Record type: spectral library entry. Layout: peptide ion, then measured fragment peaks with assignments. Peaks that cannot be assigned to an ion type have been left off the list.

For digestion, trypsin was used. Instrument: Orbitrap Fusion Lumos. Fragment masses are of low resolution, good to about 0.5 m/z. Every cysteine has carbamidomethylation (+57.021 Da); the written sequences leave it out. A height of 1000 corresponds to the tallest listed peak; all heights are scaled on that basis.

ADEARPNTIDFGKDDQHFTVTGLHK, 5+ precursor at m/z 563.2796
110.05=1000 immonium H
120.14=475 immonium F
129.10=374 y1-H2O
147.15=169 y1
159.10=343 a2
187.08=279 b2
266.18=191 y2-H2O
284.20=320 y2
359.19=72 a4
454.28=112 y4
555.29=226 y5
616.03=102 b11^2 or y16^3
654.40=189 y6
755.44=382 y7
792.10=188 y14^2
865.69=97 y15^2
902.45=233 y8
903.45=114 y8 M+1
923.42=194 y16^2
Assignment confidence: 0.99

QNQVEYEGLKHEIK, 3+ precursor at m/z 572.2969
101.06=118 a1
110.09=234 immonium H
129.13=1000 y1-H2O
136.14=272 immonium Y
147.15=567 y1
225.05=226 b2-H2O
243.21=435 b2
260.21=399 y2
343.20=831 a3
371.14=305 b3
412.80=389 y7^2
526.33=474 y4
558.86=479 y9^2
566.32=545 parent-H2O^3
623.45=526 y10^2
654.31=261 y5
672.80=247 y11^2
744.32=147 b6-H2O
824.43=551 y7
Assignment confidence: 0.99

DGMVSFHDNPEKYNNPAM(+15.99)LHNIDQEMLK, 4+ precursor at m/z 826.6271
104.08=1000 immonium M
110.04=538 immonium H
129.10=640 y1-H2O
136.14=278 immonium Y
147.16=247 y1
260.07=275 y2
304.11=640 b3
391.43=174 y3
520.36=152 y4
648.25=167 y5
746.46=350 y6-NH3 or a7
778.61=273 y13^2
817.94=240 b14^2
876.37=162 y7
889.52=149 b8
Assignment confidence: 0.99